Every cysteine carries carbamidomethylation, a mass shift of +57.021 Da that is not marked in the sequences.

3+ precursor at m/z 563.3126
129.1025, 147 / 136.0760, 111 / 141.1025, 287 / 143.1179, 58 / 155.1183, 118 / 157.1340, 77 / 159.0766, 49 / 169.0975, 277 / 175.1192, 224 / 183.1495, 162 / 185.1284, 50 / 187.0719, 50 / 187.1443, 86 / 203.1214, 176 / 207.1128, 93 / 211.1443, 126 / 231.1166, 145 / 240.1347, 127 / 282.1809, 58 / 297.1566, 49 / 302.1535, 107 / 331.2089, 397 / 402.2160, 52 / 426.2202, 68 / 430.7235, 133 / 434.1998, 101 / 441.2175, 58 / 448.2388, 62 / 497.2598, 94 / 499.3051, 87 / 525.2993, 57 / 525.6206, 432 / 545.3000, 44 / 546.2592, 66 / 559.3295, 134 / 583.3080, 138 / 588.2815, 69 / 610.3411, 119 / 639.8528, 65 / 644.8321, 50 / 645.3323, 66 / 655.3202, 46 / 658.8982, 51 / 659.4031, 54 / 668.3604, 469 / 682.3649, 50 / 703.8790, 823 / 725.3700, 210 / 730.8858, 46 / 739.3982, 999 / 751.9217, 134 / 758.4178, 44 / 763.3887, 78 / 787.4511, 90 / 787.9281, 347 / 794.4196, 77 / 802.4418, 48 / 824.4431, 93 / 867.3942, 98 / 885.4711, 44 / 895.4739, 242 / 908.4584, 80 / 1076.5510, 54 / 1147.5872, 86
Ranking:
#1 LPAAGITRPEHVDVGR (confidence 0.99)
Calculated monoisotopic mass: 1686.9166 Da
Share of listed intensity explained: 57%
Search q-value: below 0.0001
Species: Frankia alni
Order not shown by the fragments: T7-R8, P9-E10, V12-D13, V14-G15
Peak assignments: 739.3982 is y14^2 | 703.8790 is y13^2 | 668.3604 is y12^2 | 525.6206 is y15^3 | 331.2089 is y3 | 787.9281 is y15^2 | 141.1025 is int(PA-CO) | 169.0975 is int(PA) | 175.1192 is y1 | 183.1495 is a2 | 583.3080 is y10^2 | 240.1347 is int(PAA) | 211.1443 is b2 | 908.4584 is y8 | 639.8528 is y11^2 | 282.1809 is b3 | 682.3649 is y6 | 297.1566 is int(PAAG) | 730.8858 is y14-NH3^2 | 545.3000 is y5

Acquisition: The sample derives from Frankia alni ACN14a. Recorded for this sample: strain: ACN14a. The proteins were cleaved with trypsin. Instrument = Q Exactive.